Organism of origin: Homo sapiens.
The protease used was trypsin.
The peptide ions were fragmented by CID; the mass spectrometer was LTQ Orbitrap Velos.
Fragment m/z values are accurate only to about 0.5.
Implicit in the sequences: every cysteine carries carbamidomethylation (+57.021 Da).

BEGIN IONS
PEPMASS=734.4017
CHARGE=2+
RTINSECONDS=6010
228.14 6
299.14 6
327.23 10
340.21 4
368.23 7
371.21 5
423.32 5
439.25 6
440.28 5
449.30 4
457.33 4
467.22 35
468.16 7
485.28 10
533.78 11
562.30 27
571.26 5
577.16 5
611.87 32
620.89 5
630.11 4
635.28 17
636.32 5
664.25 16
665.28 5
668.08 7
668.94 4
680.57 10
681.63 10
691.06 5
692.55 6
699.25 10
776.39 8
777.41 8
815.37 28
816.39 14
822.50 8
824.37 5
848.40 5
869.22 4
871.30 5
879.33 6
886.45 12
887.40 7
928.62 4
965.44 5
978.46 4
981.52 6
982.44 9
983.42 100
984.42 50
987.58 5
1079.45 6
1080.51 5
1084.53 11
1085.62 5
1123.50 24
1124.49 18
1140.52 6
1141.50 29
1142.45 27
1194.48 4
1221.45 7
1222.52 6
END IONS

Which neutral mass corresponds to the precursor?
Neutral mass = 2 × (m/z − 1.00728) = 1466.789 Da.

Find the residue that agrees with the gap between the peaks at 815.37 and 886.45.
The interval measures 71.08 and matches alanine (A), residue mass 71.04.

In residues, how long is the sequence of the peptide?
It contains 15 residues.

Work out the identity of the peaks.
y9 983.42; b6-H2O 467.22; y12-H2O(2+) 611.87; y11 1141.50; y7 815.37; y11-H2O(2+) 562.30; y11 M+1 1142.45; y11-H2O 1123.50; b8-H2O 635.28; y7 M+1 816.39; y8 886.45; y10 1084.53; y10-H2O(2+) 533.78; b6 485.28; b4 327.23; y8 M+1 887.40; b3 228.14; b12-H2O 1079.45; a4 299.14; b10-H2O 879.33; b12-H2O M+1 1080.51; y9-H2O 965.44; y12(2+) 620.89; y5 571.26; y3 371.21; b8-H2O M+1 636.32; y10 M+1 1085.62; b13-H2O 1194.48; a6 457.33

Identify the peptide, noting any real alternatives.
{"GGLVGTPAPFSIDTK[Label:13C(6)15N(2)]": "99%"}